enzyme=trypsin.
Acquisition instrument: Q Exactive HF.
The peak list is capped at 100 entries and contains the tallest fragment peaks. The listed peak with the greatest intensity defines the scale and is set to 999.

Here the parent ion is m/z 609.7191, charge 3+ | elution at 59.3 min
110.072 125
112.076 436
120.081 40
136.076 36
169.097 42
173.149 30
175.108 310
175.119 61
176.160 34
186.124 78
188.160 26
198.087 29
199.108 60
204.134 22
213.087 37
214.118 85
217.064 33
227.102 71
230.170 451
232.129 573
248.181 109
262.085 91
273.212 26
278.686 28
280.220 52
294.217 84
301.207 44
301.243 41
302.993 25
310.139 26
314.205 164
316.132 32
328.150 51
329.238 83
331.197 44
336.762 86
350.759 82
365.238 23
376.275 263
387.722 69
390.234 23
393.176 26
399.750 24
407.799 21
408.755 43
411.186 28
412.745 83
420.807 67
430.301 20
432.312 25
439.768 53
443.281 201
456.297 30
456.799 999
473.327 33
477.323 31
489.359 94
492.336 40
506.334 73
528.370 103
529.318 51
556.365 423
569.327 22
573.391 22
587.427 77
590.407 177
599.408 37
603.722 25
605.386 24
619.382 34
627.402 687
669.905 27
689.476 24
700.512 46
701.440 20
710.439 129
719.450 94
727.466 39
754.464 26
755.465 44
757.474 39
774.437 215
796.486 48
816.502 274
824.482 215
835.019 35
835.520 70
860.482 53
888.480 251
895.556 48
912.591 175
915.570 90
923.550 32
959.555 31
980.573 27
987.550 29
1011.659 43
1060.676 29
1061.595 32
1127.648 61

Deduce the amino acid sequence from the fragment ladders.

In neutral form, the 3+ precursor at m/z 609.7191 has a mass of 1826.135 Da.

y series from the C-terminal end, starting value H2O + H+ (19.018):
y1 376.275: +357.257 = K(+229.16)
y2 489.359: +113.084 = L/I
y3 590.407: +101.048 = T
y4 719.450: +129.043 = E
y5 816.502: +97.052 = P
y6 915.570: +99.068 = V
y8 1127.648: +212.078 = a mass that would fit D + P
From the last y ion up to MH+: 699.49 = a mass that would fit K(+229.16) + L/I, after taking off the terminal +229.16

b series, read from the N-terminus, beginning at a proton (1.007):
b1 587.427: +586.420 = K(+229.16) with the terminal +229.16
b2 700.512: +113.085 = L/I
b4 912.591: +212.079 = a mass that would fit D + P
b5 1011.659: +99.068 = V

So far the sequence reads [TMT6plex]-K[TMT6plex]L(212.079 Da)VPETLK[TMT6plex], with masses in place of the unread parts. L = Leu or Ile.

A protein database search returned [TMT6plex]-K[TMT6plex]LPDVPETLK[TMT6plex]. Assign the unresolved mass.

PD weighs 212.080, for the gap of 212.079.
The peptide's calculated mass is 1826.149 Da.

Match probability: 0.99
Fragment matches: 230.170 is tag ion, 294.217 is b1²⁺, 310.139 is int. PET-H2O, 328.150 is int. PET, 350.759 is b2²⁺, 376.275 is y1, 399.750 is y5-H2O²⁺, 408.755 is y5²⁺, 456.799 is b4²⁺, 489.359 is y2, 506.334 is b5²⁺, 587.427 is b1, 590.407 is y3, 603.722 is precursor-H2O³⁺, 619.382 is b7²⁺, 669.905 is b8²⁺, 700.512 is b2, 701.440 is y4-H2O, 719.450 is y4, 816.502 is y5, 912.591 is b4, 915.570 is y6, 1011.659 is b5, 1127.648 is y8